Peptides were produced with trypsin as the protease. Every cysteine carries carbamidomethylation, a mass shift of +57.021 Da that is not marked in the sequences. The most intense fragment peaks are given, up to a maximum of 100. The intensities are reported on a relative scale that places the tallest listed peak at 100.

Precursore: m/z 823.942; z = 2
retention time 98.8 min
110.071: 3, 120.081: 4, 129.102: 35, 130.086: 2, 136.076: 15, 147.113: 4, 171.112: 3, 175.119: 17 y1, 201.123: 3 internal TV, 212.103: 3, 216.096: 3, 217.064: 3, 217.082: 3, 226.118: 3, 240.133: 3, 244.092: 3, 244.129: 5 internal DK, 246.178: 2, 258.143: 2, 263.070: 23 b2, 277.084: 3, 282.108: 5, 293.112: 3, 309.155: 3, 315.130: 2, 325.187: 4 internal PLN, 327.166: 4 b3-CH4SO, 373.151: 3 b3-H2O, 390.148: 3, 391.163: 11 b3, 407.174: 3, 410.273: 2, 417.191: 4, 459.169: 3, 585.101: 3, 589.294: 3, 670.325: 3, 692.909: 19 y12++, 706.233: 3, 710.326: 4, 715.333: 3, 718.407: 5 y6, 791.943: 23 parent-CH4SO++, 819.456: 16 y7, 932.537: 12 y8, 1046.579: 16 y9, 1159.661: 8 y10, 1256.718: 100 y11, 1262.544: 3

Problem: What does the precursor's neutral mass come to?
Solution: 1645.869 Da [(m/z − 1.00728) × 2].

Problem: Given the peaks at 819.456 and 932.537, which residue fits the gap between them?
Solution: That is a gap of 113.081, so it matches leucine or isoleucine (L/I) (residue mass 113.084).

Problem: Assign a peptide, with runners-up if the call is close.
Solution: M[Oxidation]DKPLNITTIETVR (99%)

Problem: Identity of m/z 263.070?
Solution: That's b2 at m/z 263.070, in other words the first 2 residues (MD), charge 1+.

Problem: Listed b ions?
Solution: b2 and b3.